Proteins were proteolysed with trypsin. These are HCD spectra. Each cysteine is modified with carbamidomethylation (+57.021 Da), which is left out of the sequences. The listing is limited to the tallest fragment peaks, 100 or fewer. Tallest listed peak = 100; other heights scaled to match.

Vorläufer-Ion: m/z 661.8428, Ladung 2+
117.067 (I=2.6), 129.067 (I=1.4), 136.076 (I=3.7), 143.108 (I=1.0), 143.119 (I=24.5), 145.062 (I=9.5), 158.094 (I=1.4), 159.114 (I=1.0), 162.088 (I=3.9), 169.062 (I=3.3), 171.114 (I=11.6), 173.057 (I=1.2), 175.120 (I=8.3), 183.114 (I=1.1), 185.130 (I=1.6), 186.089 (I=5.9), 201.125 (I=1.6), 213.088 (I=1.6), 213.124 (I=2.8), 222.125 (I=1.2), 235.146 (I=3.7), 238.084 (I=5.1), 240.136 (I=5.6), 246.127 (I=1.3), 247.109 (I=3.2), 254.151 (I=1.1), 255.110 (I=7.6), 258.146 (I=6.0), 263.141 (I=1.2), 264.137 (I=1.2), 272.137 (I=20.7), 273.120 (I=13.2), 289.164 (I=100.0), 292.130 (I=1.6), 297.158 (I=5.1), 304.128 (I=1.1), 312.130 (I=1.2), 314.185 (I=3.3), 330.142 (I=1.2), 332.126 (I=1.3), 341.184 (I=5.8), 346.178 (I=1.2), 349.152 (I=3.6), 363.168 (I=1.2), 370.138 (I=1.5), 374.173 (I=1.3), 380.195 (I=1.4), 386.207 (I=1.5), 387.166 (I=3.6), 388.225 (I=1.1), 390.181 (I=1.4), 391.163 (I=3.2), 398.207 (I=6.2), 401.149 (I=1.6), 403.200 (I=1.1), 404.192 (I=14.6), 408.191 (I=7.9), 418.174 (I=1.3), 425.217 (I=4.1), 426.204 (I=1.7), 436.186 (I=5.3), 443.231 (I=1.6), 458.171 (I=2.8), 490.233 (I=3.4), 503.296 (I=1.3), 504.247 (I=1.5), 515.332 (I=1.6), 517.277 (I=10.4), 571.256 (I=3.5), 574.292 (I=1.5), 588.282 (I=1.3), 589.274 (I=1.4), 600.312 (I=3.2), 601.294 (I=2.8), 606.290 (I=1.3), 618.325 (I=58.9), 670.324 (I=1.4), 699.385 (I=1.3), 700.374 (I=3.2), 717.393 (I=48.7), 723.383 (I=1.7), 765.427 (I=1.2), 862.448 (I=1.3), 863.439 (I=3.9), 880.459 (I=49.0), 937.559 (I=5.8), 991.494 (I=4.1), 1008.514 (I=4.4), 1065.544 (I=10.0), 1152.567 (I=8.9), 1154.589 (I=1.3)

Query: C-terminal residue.
Arginine, R.

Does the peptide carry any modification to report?
Nope.

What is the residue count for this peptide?
Residue count: 12.

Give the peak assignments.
{"175.120": "y1", "289.164": "y2", "404.192": "y3", "517.277": "y4", "618.325": "y5", "717.393": "y6", "880.459": "y7", "1008.514": "y8", "1065.544": "y9", "1152.567": "y10", "171.114": "b2", "258.146": "b3", "443.231": "b5", "606.290": "b6", "158.094": "y1-NH3", "272.137": "y2-NH3", "387.166": "y3-NH3", "600.312": "y5-H2O", "601.294": "y5-NH3", "699.385": "y6-H2O", "700.374": "y6-NH3", "862.448": "y7-H2O", "863.439": "y7-NH3", "991.494": "y8-NH3", "240.136": "b3-H2O", "297.158": "b4-H2O", "425.217": "b5-H2O", "426.204": "b5-NH3", "588.282": "b6-H2O", "143.119": "a2", "117.067": "internal SG-CO", "145.062": "internal SG", "183.114": "internal LS-H2O", "186.089": "internal GQ", "201.125": "internal LS", "235.146": "internal YV-CO", "255.110": "internal SGQ-H2O", "263.141": "internal YV", "264.137": "internal QY-CO", "273.120": "internal SGQ", "292.130": "internal QY", "349.152": "internal GQY", "386.207": "internal LSGQ", "436.186": "internal SGQY", "136.076": "imm(Y)"}

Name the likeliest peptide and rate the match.
GLSGQYVTLDNR
Match probability: 0.99

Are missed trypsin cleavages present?
Zero.